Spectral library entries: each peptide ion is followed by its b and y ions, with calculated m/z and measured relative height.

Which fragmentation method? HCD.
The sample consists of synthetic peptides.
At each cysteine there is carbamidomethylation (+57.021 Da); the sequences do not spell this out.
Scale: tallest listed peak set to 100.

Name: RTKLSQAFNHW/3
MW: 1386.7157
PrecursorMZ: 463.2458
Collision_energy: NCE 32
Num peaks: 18
205.097 97 y1
250.171 43 b4^2+
258.156 36 b2
293.687 17 b5^2+
342.156 100 y2
357.716 8 b6^2+
386.251 85 b3
393.235 14 b7^2+
456.199 42 y3
499.335 53 b4
523.791 57 b9^2+
586.367 18 b5
592.320 54 b10^2+
603.267 47 y4
674.305 94 y5
889.395 25 y7
932.531 14 b8
1046.574 51 b9

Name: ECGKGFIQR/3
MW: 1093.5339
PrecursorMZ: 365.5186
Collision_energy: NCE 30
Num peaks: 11
175.119 35 y1
208.634 4 y3^2+
303.178 100 y2
374.727 6 y6^2+
403.238 15 y7^2+
416.262 65 y3
483.253 12 y8^2+
563.330 15 y4
620.352 88 y5
748.446 3 y6
805.468 3 y7

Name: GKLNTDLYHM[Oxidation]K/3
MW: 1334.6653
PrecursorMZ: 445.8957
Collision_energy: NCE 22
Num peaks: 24
147.113 3 y1
186.124 30 b2
216.107 5 y3^2+
294.148 10 y2
297.639 10 y4^2+
299.208 5 b3
315.166 7 b6^2+
354.181 31 y5^2+
371.708 1 b7^2+
411.694 3 y6^2+
413.251 2 b4
431.207 26 y3
462.218 9 y7^2+
514.298 4 b5
519.240 29 y8^2+
521.769 16 b9^2+
575.782 100 y9^2+
594.270 30 y4
629.325 34 b6
707.354 10 y5
742.409 12 b7
822.381 5 y6
905.473 3 b8
923.429 5 y7

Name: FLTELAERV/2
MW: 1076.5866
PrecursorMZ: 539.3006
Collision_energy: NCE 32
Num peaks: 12
261.160 23 b2
274.187 5 y2
362.207 5 b3
403.230 6 y3
409.224 1 y7^2+
474.267 26 y4
480.761 2 b8^2+
491.250 2 b4
587.351 35 y5
716.394 25 y6
817.441 100 y7
930.525 8 y8

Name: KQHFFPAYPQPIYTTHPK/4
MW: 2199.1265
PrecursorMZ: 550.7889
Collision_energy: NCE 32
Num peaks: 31
147.113 6 y1
181.101 2 b4^3+
244.166 25 y2
271.148 3 b4^2+
344.682 11 b5^2+
373.695 5 y6^2+
381.224 10 y3
393.208 6 b6^2+
394.220 10 b3
415.545 1 b10^3+
428.727 25 b7^2+
430.237 1 y7^2+
478.764 19 y8^2+
482.272 9 y4
510.259 100 b8^2+
541.288 18 b4
558.785 22 b9^2+
583.320 27 y5
591.319 5 y10^2+
622.814 37 b10^2+
671.341 7 b11^2+
672.851 2 y11^2+
688.357 18 b5
746.383 92 y6
756.896 2 y13^2+
785.409 3 b6
856.446 20 b7
859.467 16 y7
956.520 50 y8
1019.510 30 b8
1181.631 6 y10

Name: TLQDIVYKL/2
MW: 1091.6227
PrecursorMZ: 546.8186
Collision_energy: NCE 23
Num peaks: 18
132.102 4 y1
215.139 45 b2
260.197 18 y2
343.198 8 b3
423.260 15 y3
439.753 25 y7^2+
458.225 7 b4
481.271 6 b8^2+
496.295 6 y8^2+
522.329 15 y4
571.309 10 b5
635.413 7 y5
670.377 12 b6
750.440 29 y6
833.440 12 b7
878.498 100 y7
961.535 3 b8
991.582 3 y8

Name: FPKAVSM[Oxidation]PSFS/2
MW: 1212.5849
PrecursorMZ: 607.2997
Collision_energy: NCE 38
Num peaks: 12
106.050 17 y1
245.128 40 b2
253.118 100 y2
340.150 5 y3
373.223 27 b3
389.202 18 b7^2+
437.203 62 y4
444.261 46 b4
543.329 50 b5
630.361 57 b6
777.396 85 b7
961.481 8 b9

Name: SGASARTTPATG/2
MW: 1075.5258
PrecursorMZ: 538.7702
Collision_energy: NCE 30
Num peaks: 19
145.061 17 b2
177.087 72 y2
216.098 11 b3
248.124 2 y3
303.130 3 b4
345.177 34 y4
366.685 5 b8^2+
415.212 10 b9^2+
450.730 16 b10^2+
501.254 17 b11^2+
530.268 27 b6
631.316 4 b7
703.373 6 y7
732.363 89 b8
774.410 8 y8
829.416 2 b9
861.442 16 y9
900.453 100 b10
932.480 5 y10

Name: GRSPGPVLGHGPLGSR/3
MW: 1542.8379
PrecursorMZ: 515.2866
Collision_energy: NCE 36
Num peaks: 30
175.119 10 y1
214.130 4 b2
262.151 2 y2
265.158 2 y5^2+
276.648 23 b6^2+
301.162 6 b3
319.172 6 y3
326.182 6 b7^2+
362.198 26 y7^2+
382.724 2 b8^2+
390.709 8 y8^2+
411.235 2 b9^2+
432.257 5 y4
447.251 5 y9^2+
455.236 37 b5
479.764 6 b10^2+
508.275 9 b11^2+
529.309 45 y5
552.289 2 b6
573.823 3 y12^2+
586.331 100 y6
622.349 3 y13^2+
651.357 36 b7
723.390 17 y7
764.441 14 b8
780.411 39 y8
821.463 57 b9
893.495 15 y9
958.522 2 b10
992.564 2 y10

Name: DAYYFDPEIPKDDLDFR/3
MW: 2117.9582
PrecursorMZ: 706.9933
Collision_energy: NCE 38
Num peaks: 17
175.119 14 y1
187.071 15 b2
322.187 100 y2
350.135 11 b3
437.214 3 y3
454.727 2 y7^2+
503.254 11 y8^2+
550.298 14 y4
559.796 4 y9^2+
665.325 17 y5
672.843 8 y11^2+
780.352 13 y6
908.447 7 y7
1005.500 89 y8
1118.584 8 y9
1247.627 3 y10
1344.679 9 y11

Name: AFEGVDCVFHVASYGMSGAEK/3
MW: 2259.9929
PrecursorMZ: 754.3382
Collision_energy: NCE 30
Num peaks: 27
147.113 10 y1
219.113 59 b2
276.155 8 y2
347.193 2 y3
348.155 8 b3
404.214 8 y4
405.177 6 b4
491.246 17 y5
618.788 10 y12^2+
622.286 6 y6
631.287 2 b11^2+
679.308 23 y7
692.322 9 y13^2+
741.856 3 y14^2+
821.871 24 y15^2+
842.371 13 y8
879.385 58 y16^2+
928.919 17 y17^2+
929.403 35 y9
957.430 100 y18^2+
957.911 57 b18^2+
1000.440 52 y10
1021.951 80 y19^2+
1025.440 3 b9
1099.509 31 y11
1236.568 23 y12
1383.636 18 y13